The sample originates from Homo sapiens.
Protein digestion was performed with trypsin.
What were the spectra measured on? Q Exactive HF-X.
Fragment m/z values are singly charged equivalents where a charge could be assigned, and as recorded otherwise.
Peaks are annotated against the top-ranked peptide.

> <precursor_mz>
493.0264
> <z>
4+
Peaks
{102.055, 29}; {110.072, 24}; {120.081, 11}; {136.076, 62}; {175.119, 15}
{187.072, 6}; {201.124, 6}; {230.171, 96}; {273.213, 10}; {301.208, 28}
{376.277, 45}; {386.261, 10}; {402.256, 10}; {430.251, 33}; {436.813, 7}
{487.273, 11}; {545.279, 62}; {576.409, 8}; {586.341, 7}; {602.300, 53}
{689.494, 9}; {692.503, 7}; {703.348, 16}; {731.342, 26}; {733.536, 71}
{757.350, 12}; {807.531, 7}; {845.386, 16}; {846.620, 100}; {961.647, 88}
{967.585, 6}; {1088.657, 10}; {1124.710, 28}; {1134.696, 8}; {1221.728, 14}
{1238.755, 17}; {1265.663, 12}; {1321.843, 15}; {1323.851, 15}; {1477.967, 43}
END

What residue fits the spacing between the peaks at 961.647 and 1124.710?
Measured gap 163.063 versus residue mass 163.063: a match to tyrosine (Y).

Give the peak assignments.
376.277 is y1; 733.536 is y2; 846.620 is y3; 961.647 is y4; 1124.710 is y5; 1238.755 is y6; 301.208 is b1; 430.251 is b2; 545.279 is b3; 602.300 is b4; 731.342 is b5; 845.386 is b6; 1221.728 is y6-NH3; 273.213 is a1; 402.256 is a2; 703.348 is a5; 187.072 is int(GE); 102.055 is Imm-E; 136.076 is Imm-Y; 230.171 is whole tag

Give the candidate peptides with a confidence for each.
(tmt)-AEDGENYDIK(tmt)K(tmt)
Assignment confidence: 99%

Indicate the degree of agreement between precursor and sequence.
m/z calculated: 493.0266. Resulting error: -0.4 ppm.